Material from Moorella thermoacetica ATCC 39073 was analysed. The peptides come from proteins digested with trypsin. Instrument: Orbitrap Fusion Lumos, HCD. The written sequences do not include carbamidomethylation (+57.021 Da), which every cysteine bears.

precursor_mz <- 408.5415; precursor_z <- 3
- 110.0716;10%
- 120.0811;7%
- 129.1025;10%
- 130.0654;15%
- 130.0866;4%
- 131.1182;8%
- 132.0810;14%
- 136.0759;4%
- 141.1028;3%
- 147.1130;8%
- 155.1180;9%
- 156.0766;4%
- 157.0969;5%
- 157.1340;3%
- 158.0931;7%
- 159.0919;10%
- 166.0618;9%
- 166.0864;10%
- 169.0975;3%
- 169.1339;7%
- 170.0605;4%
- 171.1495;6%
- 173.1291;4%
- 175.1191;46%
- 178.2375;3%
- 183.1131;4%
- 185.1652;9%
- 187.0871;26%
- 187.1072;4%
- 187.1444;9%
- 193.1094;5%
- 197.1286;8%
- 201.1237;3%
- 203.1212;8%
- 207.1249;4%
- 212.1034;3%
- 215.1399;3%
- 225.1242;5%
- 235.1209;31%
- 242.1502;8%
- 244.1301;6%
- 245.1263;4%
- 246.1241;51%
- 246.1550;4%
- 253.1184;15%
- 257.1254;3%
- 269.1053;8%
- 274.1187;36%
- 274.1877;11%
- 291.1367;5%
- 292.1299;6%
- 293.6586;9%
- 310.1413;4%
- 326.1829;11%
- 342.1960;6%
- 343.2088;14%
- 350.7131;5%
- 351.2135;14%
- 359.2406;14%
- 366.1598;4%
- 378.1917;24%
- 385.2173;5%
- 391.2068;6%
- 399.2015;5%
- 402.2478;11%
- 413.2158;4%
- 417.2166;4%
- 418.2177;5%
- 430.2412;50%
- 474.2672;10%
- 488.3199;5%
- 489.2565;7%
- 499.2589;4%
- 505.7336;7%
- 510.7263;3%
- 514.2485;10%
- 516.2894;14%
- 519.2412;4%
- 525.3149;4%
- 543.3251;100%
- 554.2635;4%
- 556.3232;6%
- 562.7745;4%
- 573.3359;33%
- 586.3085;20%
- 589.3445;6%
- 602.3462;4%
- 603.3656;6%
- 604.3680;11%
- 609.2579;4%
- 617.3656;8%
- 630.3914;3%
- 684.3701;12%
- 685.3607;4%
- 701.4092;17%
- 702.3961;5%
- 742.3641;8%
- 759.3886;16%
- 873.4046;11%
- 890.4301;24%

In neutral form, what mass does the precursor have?
That works out to 1222.603 Da: (m/z − 1.00728) × 3.

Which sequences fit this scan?
VPHMGWNQVR
Probability: 99%

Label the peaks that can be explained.
110.0716 is imm. H, 158.0931 is y1-NH3+, 159.0919 is imm. W, 169.1339 is a2+, 175.1191 is y1+, 197.1286 is b2+, 274.1877 is y2+, 366.1598 is internal PHM, 385.2173 is y3-NH3+, 402.2478 is y3+, 499.2589 is y4-NH3+, 505.7336 is y8-NH3++, 514.2485 is y8++, 516.2894 is y4+, 554.2635 is y9-NH3++, 562.7745 is y9++, 609.2579 is internal PHMGW, 742.3641 is y6-NH3+, 759.3886 is y6+, 873.4046 is y7-NH3+, 890.4301 is y7+

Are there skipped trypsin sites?
No missed cleavages.